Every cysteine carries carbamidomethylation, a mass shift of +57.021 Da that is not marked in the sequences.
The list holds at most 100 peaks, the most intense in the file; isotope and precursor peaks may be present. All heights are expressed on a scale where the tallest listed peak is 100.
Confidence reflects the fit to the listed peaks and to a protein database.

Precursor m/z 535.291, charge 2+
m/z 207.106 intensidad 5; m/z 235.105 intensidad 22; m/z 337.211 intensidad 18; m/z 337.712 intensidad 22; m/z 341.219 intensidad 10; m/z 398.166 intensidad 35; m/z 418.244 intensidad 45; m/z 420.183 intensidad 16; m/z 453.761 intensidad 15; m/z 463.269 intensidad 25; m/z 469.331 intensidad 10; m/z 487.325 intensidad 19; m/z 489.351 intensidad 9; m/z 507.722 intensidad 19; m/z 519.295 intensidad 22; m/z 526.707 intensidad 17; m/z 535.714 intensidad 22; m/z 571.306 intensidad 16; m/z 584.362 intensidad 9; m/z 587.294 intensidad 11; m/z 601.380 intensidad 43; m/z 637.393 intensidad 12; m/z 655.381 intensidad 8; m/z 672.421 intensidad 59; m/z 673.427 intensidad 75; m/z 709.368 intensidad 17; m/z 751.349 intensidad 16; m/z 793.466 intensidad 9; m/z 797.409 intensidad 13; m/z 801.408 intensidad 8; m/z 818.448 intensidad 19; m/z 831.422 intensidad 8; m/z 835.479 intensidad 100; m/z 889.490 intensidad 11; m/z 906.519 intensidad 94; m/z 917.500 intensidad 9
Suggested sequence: YAYANAIKR
How sure: 0.99
Formula: C49H76N14O13
Calculated mass: 1068.5716 Da
Backbone bonds with an ion: 4 of 8
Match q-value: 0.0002
Assignments: 835.48 [y7] | 906.52 [y8] | 672.42 [y6] | 418.24 [y7++] | 601.38 [y5] | 398.17 [b3] | 235.11 [b2] | 818.45 [y7-NH3] | 453.76 [y8++] | 889.49 [y8-NH3] | 655.38 [y6-NH3]

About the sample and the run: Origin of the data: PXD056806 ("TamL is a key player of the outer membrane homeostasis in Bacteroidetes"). The origin of the sample is Flavobacterium johnsoniae. The sample: medium: CYE medium. Proteins were proteolysed with trypsin. MS instrument: timsTOF Pro.